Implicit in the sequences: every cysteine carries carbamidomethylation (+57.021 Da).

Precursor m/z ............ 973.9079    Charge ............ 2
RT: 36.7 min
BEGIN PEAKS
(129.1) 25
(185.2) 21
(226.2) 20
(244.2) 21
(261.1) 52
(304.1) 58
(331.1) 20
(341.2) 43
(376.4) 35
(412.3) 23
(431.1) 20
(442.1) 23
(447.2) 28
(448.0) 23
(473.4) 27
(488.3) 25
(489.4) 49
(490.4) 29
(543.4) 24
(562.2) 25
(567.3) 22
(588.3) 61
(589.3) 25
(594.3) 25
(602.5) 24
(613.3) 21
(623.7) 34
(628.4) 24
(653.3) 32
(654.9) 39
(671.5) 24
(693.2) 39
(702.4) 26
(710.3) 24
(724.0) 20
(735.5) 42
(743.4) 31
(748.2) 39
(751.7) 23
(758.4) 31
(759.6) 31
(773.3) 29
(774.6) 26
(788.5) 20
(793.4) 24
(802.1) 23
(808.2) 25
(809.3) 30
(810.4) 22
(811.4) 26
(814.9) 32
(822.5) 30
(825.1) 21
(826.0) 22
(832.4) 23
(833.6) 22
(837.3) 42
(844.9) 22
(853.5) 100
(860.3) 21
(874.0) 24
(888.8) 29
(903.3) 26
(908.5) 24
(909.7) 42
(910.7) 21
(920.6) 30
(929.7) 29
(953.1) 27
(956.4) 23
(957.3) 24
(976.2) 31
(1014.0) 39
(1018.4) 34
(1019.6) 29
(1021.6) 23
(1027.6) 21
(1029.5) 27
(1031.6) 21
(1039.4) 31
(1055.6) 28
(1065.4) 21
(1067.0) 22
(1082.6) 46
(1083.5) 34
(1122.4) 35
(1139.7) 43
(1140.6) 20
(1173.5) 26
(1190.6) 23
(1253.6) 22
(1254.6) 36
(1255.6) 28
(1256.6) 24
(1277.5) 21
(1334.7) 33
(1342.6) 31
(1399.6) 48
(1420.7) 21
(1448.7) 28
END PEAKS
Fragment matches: y2 (261.1), y3 (376.4), y4 (489.4), y5 (588.3), y6 (735.5), y7 (822.5), y9 (1082.6), y10 (1139.7), y11 (1254.6), y12 2+ (671.5), b3 (304.1), b7 (693.2), b8 (808.2), y1-H2O (129.1), y2-NH3 (244.2), y9 isotope (1083.5), y10 isotope (1140.6), y11 isotope (1255.6)
ID: TSDMNGSDGPYSM[+15.9949]VLDNK
Est. probability: 99%
PTMs: oxidation on M13
Chemical formula: C78H123N21O33S2
Mass error: -1.1 ppm
Residues whose order the peaks leave open: T1-D3, M4-G6, P10-Y11, N17-K18

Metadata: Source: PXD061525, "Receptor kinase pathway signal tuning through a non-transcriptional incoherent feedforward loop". Origin (species): Arabidopsis thaliana. Conditions of this sample: treatment: CLE45 peptide; material: roots; dose: 20 nM; time: 3 h treatment; extract: anti-GFP immunoprecipitate, gel lane 15-250 kDa. The digestion used trypsin. What were the spectra measured on? Orbitrap Fusion. The fragment scans are low resolution (about ±0.5 m/z).